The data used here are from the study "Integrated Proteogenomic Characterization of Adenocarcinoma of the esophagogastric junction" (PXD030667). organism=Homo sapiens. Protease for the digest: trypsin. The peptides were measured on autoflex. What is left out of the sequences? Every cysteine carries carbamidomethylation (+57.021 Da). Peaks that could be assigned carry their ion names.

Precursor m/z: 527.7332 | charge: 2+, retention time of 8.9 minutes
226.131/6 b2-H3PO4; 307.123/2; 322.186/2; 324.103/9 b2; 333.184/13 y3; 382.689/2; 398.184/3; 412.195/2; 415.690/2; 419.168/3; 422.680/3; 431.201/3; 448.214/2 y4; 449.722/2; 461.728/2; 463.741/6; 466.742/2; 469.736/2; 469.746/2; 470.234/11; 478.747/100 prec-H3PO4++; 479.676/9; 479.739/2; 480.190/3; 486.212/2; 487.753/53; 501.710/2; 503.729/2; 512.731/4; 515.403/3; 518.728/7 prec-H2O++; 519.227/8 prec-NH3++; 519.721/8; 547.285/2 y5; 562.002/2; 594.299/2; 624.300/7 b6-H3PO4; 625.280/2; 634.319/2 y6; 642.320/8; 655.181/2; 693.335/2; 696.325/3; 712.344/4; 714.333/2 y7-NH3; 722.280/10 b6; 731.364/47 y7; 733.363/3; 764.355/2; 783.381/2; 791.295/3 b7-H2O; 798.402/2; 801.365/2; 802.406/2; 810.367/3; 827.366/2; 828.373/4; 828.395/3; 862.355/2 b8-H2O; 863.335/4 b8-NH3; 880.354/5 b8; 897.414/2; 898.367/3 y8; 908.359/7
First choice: RS[+79.9663]PSVDSAR, 0.99
Chemical formula: C38H68N15O18P | Calculated monoisotopic mass: 1053.4604 Da | Mass error: -8.1 ppm | Matched intensity: 54% | Bonds covered: 7 of 8 | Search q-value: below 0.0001 | Taxon: Homo sapiens | Precursor neutral mass: 1053.452 Da